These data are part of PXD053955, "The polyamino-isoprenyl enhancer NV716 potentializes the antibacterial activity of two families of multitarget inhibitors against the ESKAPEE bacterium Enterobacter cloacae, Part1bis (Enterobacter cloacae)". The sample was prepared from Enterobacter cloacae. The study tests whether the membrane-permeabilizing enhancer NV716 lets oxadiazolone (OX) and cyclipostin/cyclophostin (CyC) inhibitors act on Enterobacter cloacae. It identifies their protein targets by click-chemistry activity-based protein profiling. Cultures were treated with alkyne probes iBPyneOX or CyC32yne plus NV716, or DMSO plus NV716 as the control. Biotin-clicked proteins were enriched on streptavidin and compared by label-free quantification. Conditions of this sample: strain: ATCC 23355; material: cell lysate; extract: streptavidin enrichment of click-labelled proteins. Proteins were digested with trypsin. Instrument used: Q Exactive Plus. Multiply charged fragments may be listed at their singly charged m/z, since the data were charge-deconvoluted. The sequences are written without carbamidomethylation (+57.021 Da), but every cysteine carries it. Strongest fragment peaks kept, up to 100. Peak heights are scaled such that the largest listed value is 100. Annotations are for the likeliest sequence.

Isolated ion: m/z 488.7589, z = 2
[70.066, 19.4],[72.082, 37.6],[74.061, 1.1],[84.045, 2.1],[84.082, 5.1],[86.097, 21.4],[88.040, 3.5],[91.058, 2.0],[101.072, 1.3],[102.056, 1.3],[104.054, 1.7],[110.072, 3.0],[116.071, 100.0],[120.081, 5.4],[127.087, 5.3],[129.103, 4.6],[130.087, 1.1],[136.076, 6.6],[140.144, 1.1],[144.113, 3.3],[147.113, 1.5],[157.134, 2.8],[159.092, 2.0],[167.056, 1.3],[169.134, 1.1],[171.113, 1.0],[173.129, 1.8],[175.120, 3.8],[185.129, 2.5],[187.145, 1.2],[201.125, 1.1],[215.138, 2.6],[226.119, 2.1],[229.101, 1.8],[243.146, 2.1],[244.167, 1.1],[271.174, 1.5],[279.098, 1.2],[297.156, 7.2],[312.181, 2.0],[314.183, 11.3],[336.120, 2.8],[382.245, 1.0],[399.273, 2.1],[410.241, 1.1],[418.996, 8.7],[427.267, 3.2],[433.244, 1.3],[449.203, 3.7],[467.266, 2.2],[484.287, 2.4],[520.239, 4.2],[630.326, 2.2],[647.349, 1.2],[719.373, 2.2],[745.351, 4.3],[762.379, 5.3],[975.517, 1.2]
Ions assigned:
- 116.071: y1
- 215.138: y2
- 243.146: b2
- 314.183: b3
- 427.267: b4
- 484.287: b5
- 647.349: b6
- 762.379: b7
- 226.119: b2-NH3
- 297.156: b3-NH3
- 410.241: b4-NH3
- 467.266: b5-NH3
- 630.326: b6-NH3
- 745.351: b7-NH3
- 144.113: a1
- 399.273: a4
- 157.134: int. AL-CO
- 171.113: int. LG
- 185.129: int. AL
- 279.098: int. YD
- 336.120: int. GYD
- 449.203: int. LGYD
- 70.066: immonium P
- 72.082: immonium V
- 84.082: immonium K-NH3
- 86.097: immonium L/I
- 88.040: immonium D
- 136.076: immonium Y
Plausible peptides: {"[+43.0058]-KAALGYDVP": 0.50, "K[+43.0058]AALGYDVP": 0.30}
Positional isomers that this scan does not fully resolve.
Measured neutral mass: 975.503 Da